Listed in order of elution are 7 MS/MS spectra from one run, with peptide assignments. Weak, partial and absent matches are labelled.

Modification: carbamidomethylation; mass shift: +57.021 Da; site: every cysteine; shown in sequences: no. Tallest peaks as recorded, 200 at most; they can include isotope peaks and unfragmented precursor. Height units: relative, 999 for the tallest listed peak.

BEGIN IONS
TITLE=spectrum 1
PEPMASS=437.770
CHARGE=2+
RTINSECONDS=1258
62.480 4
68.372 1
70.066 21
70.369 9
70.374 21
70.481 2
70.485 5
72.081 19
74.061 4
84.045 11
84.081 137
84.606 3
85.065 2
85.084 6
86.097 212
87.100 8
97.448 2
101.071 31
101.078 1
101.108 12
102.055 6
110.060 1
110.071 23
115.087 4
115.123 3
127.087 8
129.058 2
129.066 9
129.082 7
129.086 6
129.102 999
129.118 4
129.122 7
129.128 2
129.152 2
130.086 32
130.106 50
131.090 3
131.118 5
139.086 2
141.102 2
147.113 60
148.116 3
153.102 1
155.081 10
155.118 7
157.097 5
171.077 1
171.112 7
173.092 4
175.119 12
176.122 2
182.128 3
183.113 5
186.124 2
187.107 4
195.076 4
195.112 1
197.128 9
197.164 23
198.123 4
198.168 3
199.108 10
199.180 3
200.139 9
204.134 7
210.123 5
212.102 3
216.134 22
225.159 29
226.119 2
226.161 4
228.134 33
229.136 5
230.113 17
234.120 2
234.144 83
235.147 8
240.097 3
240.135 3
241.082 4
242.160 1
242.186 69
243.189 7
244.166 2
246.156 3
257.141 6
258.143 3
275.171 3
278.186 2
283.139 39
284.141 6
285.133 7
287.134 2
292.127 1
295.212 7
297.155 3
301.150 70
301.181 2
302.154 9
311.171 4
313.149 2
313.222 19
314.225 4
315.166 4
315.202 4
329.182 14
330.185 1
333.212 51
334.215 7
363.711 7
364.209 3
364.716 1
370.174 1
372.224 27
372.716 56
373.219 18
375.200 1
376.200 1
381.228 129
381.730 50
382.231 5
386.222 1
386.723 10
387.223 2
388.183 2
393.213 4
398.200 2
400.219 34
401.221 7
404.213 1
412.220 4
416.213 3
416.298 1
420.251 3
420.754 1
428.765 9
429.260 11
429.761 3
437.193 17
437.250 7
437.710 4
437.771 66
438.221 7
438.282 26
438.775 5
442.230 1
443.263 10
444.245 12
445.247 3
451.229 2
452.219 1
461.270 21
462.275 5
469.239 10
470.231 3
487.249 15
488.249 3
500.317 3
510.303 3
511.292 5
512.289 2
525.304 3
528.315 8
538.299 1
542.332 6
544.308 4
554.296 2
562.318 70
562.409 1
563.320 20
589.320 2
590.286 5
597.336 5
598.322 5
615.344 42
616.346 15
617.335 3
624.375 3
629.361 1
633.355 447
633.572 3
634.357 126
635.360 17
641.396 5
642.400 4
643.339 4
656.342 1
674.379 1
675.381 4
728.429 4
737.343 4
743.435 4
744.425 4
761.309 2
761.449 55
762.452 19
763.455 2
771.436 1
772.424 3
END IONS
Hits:
* LKATQVSK: 99%
Molecular formula: C38H71N11O12; Matched intensity: 85%; Backbone bonds with an ion: 7 of 7
Fragment assignments:
  72.081 immonium V
  74.061 immonium T
  84.045 immonium Q-17
  84.081 immonium K-17
  85.084 immonium K-17 13C
  86.097 immonium L/I
  87.100 immonium L/I 13C
  101.071 immonium Q
  101.108 immonium K
  129.102 y(1)-18
  130.086 y(1)-17
  131.090 y(1)-17 13C
  147.113 y(1)
  148.116 y(1) 13C
  155.081 int AT-18
  173.092 int AT
  187.107 int VS
  200.139 int KA
  212.102 int TQ-18
  216.134 y(2)-18
  225.159 b(2)-17
  226.161 b(2)-17 13C
  228.134 int QV
  229.136 int QV 13C
  230.113 int TQ
  234.144 y(2)
  235.147 y(2) 13C
  242.186 b(2)
  243.189 b(2) 13C
  283.139 int ATQ-18
  284.141 int ATQ-18 13C
  295.212 b(3)-18
  297.155 int QVS-18
  301.150 int ATQ
  302.154 int ATQ 13C
  311.171 int TQV-18
  313.222 b(3)
  314.225 b(3) 13C
  315.166 int QVS
  315.202 y(3)-18
  329.182 int TQV
  330.185 int TQV 13C
  333.212 y(3)
  334.215 y(3) 13C
  372.224 y(7)-18^2
  372.716 y(7)-17^2
  373.219 y(7)-17^2 13C
  381.228 y(7)^2
  381.730 y(7)^2 13C
  382.231 y(7)^2 13C2
  400.219 int ATQV
  401.221 int ATQV 13C
  416.213 int TQVS
  428.765 precursor-18^2
  429.260 precursor-17^2
  429.761 precursor-17^2 13C
  437.771 precursor^2
  443.263 y(4)-18
  444.245 y(4)-17
  445.247 y(4)-17 13C
  461.270 y(4)
  462.275 y(4) 13C
  525.304 b(5)-17
  542.332 b(5)
  544.308 y(5)-18
  562.318 y(5)
  563.320 y(5) 13C
  615.344 y(6)-18
  616.346 y(6)-18 13C
  624.375 b(6)-17
  633.355 y(6)
  634.357 y(6) 13C
  635.360 y(6) 13C2
  641.396 b(6)
  642.400 b(6) 13C
  728.429 b(7)
  743.435 y(7)-18
  744.425 y(7)-17
  761.449 y(7)
  762.452 y(7) 13C
  763.455 y(7) 13C2

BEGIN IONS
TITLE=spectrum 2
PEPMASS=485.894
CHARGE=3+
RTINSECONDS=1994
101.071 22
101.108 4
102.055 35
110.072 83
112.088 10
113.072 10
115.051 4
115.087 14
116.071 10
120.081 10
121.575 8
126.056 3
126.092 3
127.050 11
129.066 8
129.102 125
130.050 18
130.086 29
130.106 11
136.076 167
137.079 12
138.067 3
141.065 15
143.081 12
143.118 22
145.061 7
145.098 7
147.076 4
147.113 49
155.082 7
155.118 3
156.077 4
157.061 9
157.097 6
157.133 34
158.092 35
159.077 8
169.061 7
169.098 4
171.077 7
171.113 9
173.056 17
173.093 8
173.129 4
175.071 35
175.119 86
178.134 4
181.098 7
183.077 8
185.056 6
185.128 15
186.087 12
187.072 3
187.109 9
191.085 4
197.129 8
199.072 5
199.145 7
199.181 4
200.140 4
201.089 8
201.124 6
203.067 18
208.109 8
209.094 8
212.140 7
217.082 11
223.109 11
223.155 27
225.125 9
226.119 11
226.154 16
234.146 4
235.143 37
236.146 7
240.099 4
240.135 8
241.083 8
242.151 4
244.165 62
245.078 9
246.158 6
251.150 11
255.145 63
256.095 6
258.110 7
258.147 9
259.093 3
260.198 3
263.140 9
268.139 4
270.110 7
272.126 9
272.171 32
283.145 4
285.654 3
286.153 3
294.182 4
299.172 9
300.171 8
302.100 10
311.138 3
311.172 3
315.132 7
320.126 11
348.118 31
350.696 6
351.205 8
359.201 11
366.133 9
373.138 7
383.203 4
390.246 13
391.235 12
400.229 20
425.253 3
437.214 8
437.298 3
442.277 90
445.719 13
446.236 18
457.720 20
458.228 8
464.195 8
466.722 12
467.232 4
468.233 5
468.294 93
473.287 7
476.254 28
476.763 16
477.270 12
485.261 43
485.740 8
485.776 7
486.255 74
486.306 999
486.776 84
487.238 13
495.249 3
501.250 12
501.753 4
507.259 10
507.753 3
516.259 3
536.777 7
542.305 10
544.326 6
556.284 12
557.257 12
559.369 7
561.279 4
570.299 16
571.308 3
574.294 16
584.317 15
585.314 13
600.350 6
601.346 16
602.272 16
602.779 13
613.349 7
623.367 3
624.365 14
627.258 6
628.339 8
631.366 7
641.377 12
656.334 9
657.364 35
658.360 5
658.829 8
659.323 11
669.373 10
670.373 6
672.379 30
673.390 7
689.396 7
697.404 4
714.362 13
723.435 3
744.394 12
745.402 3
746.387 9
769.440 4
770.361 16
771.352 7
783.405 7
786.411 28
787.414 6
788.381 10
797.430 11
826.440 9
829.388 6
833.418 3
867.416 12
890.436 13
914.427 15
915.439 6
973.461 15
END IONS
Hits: no reliable match

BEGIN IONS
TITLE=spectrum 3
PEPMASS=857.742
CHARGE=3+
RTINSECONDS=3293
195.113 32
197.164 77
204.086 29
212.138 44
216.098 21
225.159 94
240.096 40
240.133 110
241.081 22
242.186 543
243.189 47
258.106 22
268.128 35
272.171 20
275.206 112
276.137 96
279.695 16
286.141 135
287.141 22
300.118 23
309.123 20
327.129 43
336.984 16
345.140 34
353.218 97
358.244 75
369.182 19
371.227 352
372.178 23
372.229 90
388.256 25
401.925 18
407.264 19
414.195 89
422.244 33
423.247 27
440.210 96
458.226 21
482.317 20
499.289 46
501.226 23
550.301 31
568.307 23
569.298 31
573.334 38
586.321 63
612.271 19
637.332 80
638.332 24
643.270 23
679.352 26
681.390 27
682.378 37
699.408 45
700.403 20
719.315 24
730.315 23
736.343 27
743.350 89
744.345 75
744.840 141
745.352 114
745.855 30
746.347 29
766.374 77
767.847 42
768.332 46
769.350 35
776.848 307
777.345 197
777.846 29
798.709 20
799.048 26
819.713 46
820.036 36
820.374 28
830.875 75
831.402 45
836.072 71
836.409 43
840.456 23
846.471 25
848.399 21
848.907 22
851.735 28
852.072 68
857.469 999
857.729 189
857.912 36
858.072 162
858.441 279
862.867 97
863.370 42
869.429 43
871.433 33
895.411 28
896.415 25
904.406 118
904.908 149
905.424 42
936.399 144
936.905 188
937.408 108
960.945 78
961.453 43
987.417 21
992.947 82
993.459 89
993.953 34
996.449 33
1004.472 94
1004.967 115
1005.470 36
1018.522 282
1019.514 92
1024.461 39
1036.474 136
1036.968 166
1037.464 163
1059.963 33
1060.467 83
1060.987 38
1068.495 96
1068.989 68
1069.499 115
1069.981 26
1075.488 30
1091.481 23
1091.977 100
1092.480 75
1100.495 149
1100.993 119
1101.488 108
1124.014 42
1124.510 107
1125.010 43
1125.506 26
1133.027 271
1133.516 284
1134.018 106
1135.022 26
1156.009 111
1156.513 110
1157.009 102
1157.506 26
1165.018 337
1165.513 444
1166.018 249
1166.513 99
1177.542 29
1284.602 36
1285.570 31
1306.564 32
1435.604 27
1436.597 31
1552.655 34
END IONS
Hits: none found

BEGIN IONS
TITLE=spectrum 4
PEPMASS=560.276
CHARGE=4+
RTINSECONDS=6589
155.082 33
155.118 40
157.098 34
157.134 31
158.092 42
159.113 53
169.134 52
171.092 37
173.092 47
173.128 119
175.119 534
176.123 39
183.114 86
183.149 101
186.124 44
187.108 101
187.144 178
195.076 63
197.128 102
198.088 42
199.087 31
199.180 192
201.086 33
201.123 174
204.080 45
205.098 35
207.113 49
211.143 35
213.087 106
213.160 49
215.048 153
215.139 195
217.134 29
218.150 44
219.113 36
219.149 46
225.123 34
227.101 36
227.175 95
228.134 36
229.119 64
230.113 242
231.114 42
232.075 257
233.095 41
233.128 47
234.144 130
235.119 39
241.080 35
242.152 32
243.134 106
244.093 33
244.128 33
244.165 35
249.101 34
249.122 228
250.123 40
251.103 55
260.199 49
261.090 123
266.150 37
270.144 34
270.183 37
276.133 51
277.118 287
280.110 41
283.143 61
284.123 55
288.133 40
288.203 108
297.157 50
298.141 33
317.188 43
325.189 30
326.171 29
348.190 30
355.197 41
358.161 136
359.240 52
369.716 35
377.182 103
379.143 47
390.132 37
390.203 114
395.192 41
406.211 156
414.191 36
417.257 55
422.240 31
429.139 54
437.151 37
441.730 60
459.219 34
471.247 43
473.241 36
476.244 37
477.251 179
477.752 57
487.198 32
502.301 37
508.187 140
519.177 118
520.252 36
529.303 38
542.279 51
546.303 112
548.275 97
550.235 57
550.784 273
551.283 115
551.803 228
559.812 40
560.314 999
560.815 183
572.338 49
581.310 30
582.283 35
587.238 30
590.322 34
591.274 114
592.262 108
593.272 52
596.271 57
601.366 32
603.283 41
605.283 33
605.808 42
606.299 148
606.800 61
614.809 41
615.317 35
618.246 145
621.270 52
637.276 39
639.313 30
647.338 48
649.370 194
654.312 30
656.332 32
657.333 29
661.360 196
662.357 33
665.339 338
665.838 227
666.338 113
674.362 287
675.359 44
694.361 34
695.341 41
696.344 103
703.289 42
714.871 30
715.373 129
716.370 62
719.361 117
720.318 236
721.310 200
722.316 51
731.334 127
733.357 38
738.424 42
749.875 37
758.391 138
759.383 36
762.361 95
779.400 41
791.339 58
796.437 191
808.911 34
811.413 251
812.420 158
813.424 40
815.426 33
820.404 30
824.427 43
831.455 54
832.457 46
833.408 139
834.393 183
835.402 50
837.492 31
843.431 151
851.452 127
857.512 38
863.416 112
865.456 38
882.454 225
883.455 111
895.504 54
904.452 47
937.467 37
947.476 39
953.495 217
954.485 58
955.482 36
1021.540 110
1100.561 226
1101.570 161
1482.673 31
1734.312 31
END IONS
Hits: unassigned

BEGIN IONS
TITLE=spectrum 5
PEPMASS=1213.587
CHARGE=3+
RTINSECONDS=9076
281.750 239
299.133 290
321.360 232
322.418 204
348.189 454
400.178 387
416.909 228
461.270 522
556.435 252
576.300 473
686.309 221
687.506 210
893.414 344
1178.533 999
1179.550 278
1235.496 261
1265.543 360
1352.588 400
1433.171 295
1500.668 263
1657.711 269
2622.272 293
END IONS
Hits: no confident match

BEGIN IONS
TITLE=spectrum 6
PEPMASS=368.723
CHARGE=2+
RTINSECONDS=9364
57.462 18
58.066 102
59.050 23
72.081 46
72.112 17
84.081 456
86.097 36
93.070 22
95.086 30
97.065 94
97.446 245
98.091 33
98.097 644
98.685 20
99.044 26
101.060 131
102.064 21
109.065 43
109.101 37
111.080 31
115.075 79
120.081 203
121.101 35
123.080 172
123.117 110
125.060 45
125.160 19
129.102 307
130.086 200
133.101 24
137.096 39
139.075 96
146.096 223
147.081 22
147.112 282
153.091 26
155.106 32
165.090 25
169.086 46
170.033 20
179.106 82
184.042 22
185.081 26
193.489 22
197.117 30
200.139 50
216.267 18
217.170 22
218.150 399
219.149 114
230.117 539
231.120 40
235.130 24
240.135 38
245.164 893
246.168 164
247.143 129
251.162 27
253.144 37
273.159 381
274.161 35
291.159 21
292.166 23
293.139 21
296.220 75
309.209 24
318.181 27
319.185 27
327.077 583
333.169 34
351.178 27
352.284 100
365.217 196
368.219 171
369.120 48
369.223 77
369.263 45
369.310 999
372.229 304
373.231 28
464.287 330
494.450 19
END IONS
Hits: not identified

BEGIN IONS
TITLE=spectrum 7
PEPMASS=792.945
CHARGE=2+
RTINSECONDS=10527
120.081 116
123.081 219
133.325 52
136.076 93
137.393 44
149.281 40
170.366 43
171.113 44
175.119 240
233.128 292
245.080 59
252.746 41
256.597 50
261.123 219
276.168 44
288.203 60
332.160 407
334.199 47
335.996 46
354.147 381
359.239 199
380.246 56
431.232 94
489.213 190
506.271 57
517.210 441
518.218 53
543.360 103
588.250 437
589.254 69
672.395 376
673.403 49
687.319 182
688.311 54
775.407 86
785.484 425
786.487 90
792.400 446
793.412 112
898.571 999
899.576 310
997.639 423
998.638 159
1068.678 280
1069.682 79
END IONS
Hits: unassigned

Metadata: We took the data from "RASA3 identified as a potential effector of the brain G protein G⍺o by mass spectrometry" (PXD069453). The sample is from Mus musculus. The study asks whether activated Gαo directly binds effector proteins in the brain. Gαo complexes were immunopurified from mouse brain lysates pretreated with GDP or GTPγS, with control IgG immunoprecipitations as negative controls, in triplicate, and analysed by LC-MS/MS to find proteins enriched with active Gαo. Conditions of this sample: material: whole brain lysate immunoprecipitate; treatment: anti-Gαo IP, GTPγS; dose: 100 µM nucleotide; extract: gel plug in-gel tryptic digest. Protease for the digest: trypsin. Peptides were fragmented with HCD and the spectra were recorded on Q Exactive Plus.